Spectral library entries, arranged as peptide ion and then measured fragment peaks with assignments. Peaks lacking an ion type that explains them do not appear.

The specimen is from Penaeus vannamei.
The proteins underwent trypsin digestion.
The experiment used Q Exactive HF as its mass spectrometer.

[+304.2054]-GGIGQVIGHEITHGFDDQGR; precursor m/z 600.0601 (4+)
peak 110.071 / 100 = H immonium
peak 717.412 / 94 = b_5
peak 419.248 / 90 = b_2
peak 794.341 / 75 = y_7
peak 532.332 / 61 = b_3
peak 360.198 / 57 = y_3
peak 243.133 / 44 = internal EI
peak 734.827 / 43 = y_13^2
peak 589.360 / 42 = b_4
peak 186.086 / 36 = internal GQ
peak 1032.444 / 35 = y_9
peak 816.482 / 32 = b_6
peak 195.087 / 30 = internal GH
peak 475.224 / 30 = y_4
peak 215.139 / 30 = internal IT
peak 931.400 / 29 = y_8
peak 324.128 / 29 = internal GHE
peak 791.371 / 27 = y_14^2
peak 437.210 / 25 = internal IGHE
peak 504.338 / 23 = a_3
peak 175.118 / 21 = y_1
peak 706.316 / 21 = y_12^2
peak 1145.529 / 20 = y_10
peak 590.252 / 19 = y_5
peak 626.846 / 17 = b_10^2
peak 737.313 / 17 = y_6
peak 101.071 / 16 = Q immonium
peak 466.202 / 16 = y_8^2
peak 267.107 / 13 = internal HE
peak 167.092 / 12 = internal GH-CO
peak 1274.570 / 12 = y_11
peak 637.790 / 11 = y_11^2
Confidence: 99%

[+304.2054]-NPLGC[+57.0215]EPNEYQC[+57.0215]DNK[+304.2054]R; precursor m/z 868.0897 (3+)
peak 419.252 / 100 = b_1
peak 814.394 / 21 = y_10^2
peak 1092.512 / 20 = y_15^2
peak 175.119 / 15 = y_1
peak 721.459 / 14 = y_3
peak 361.233 / 13 = y_3^2
peak 975.483 / 13 = b_6
peak 987.441 / 12 = y_13^2
peak 629.394 / 9 = b_3
peak 1627.774 / 9 = y_10
peak 862.427 / 9 = precursor-NH3^3
peak 391.256 / 8 = a_1
peak 1287.635 / 8 = y_7
peak 557.239 / 8 = internal PLGC[+57.0215]E
peak 996.512 / 7 = y_5
peak 212.103 / 7 = internal PN
peak 644.325 / 7 = y_7^2
peak 1124.577 / 7 = y_6
peak 516.306 / 7 = b_2
peak 341.146 / 6 = internal EPN
peak 1083.993 / 6 = y_15-NH3^2
peak 136.076 / 5 = Y immonium
peak 846.437 / 5 = b_5
peak 601.392 / 5 = a_3
peak 686.417 / 4 = b_4
peak 862.099 / 4 = precursor-H2O^3
peak 836.485 / 4 = y_4
Confidence: 99%

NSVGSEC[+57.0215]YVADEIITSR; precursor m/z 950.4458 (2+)
peak 904.474 / 100 = y_8
peak 1003.547 / 58 = y_9
peak 202.082 / 58 = b_2
peak 718.411 / 56 = y_6
peak 363.198 / 44 = y_3
peak 175.119 / 43 = y_1
peak 1599.723 / 43 = y_14
peak 1166.609 / 41 = y_10
peak 1326.637 / 39 = y_11
peak 301.150 / 36 = b_3
peak 283.139 / 33 = b_3-H2O
peak 476.282 / 32 = y_4
peak 174.087 / 28 = a_2
peak 833.436 / 27 = y_7
peak 184.071 / 24 = b_2-H2O
peak 262.150 / 21 = y_2
peak 589.366 / 21 = y_5
peak 136.076 / 17 = Y immonium
peak 1455.665 / 14 = y_12
peak 284.124 / 12 = b_3-NH3
peak 244.128 / 12 = internal SVG
peak 133.043 / 11 = C(cam) immonium
Confidence: 99%

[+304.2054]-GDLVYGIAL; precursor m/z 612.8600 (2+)
peak 909.496 / 100 = b_6
peak 689.411 / 94 = b_4
peak 136.076 / 73 = Y immonium
peak 590.342 / 68 = b_3
peak 477.258 / 49 = b_2
peak 203.139 / 46 = y_2
peak 132.102 / 34 = y_1
peak 852.473 / 19 = b_5
peak 661.417 / 12 = a_4
peak 221.092 / 12 = internal YG
peak 143.118 / 10 = internal GI-CO
peak 171.113 / 8 = internal GI
peak 1022.574 / 7 = b_7
peak 185.128 / 7 = y_2-H2O
peak 362.231 / 6 = b_1
peak 562.348 / 5 = a_3
peak 334.176 / 5 = internal YGI
peak 242.150 / 5 = internal GIA
peak 671.401 / 4 = b_4-H2O
peak 994.587 / 4 = a_7
peak 824.481 / 4 = a_5
Confidence: 99%